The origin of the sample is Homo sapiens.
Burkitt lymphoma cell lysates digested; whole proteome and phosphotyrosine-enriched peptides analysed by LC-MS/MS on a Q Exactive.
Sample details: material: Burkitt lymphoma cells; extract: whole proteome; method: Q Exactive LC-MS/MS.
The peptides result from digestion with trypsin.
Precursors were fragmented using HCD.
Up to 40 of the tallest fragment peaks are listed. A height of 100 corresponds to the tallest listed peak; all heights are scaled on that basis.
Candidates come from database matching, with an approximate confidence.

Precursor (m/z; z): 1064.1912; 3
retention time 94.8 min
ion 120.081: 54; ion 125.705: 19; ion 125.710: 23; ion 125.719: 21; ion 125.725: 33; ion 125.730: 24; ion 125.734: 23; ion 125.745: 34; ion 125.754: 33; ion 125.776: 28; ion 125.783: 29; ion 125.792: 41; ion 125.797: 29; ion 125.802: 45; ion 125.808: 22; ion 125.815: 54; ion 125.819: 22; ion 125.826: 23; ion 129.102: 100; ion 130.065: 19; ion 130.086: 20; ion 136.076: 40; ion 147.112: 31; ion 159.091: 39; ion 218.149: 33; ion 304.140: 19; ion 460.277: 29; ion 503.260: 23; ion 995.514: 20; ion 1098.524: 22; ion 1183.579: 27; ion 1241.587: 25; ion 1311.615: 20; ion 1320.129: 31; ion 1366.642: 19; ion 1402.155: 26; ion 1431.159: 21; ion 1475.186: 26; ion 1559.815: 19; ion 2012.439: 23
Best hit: KLFYSADAVC[Carbamidomethyl]FDVDSTVIREEGIDELAK
Est. probability: 90%
Other contenders: none in contention
Molecular formula: C141H220N34O48S; Precursor error: -0.7 ppm; Backbone bonds with an ion: 8 of 27; Source protein: Phosphoserine phosphatase (PSPH, P78330)
Assigned peaks:
mz,ion
120.081,imm. F
129.102,y1-H2O
130.086,y1-NH3
136.076,imm. Y
147.112,y1
218.149,y2
460.277,y4
995.514,b9
1098.524,y19++
1183.579,y21++
1311.615,y24-NH3++
1320.129,y24++
1475.186,y26++
1559.815,y14